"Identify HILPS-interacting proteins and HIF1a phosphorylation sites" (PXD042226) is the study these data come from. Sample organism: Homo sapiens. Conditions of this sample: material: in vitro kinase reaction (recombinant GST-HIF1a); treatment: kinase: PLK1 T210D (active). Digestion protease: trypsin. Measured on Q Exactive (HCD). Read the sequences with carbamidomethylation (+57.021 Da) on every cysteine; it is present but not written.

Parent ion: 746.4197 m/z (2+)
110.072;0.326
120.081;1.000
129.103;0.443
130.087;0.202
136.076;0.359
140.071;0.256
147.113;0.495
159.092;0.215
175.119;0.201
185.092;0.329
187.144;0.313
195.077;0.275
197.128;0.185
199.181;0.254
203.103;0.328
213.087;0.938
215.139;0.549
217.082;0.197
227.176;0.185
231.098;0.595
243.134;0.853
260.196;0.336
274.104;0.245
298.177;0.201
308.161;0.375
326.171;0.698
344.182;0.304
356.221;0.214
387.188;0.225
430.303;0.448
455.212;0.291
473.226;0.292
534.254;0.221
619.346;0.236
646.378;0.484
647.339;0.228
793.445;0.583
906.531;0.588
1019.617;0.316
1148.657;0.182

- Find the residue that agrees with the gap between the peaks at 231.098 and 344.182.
  The two peaks differ by 113.084; this matches leucine or isoleucine (L/I), residue mass 113.084.

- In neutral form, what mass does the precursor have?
  Result 1490.825 Da; calc: (m/z − 1.00728) × 2.

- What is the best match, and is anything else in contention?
  ETIEILFSEGLIK
P(correct): 0.99

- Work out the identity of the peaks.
  120.081 F immonium, 129.103 y1-H2O, 130.087 y1-NH3, 147.113 y1, 187.144 internal TI-CO, 197.128 internal TI-H2O, 199.181 internal IL-CO, 203.103 a2, 213.087 b2-H2O, 215.139 internal TI, 217.082 internal SE, 227.176 internal IL, 231.098 b2, 243.134 internal IE, 260.196 y2, 274.104 internal SEG, 326.171 b3-H2O, 344.182 b3, 356.221 internal IEI, 387.188 internal SEGL, 430.303 y4, 455.212 b4-H2O, 473.226 b4, 646.378 y6, 793.445 y7, 906.531 y8, 1019.617 y9, 1148.657 y10

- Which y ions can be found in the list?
  y1, y2, y4, y6, y7, y8, y9 and y10.

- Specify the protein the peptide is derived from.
  Exosome RNA helicase MTR4 (MTREX, P42285), residues 465 to 477.